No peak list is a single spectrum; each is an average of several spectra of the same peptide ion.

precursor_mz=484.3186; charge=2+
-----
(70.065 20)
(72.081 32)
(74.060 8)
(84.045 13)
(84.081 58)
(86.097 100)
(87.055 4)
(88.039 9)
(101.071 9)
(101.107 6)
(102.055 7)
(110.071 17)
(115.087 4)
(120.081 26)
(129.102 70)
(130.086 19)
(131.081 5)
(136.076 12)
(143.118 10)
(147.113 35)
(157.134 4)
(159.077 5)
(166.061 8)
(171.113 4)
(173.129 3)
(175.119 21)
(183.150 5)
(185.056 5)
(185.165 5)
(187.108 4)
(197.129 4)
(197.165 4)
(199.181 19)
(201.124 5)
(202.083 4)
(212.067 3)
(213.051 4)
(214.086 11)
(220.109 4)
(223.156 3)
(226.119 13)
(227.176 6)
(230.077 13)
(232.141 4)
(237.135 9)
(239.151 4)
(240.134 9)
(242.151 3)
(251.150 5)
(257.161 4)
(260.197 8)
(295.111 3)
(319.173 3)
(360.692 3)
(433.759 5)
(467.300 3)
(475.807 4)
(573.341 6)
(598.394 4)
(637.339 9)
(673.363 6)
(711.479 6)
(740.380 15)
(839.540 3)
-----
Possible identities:
1) KQLIPQLK, probability 0.99
Modified residues: none | Elemental formula: C45H82N12O11 | Intensity explained: 51% | Taxon: Escherichia coli | Residues the ladder does not order: I4-Q6
Explained peaks:
70.065: Imm-P
84.045: Imm-Q-NH3
84.081: Imm-K-NH3
86.097: Imm-L/I
101.071: Imm-Q
101.107: a1
129.102: y1-H2O
130.086: y1-NH3
147.113: y1
239.151: b2-H2O
240.134: b2-NH3
257.161: b2
260.197: y2
467.300: y4-H2O
475.807: prec-NH3^2
598.394: y5
711.479: y6
839.540: y7

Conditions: The biological material was derived from Escherichia coli. Fragmentation: HCD.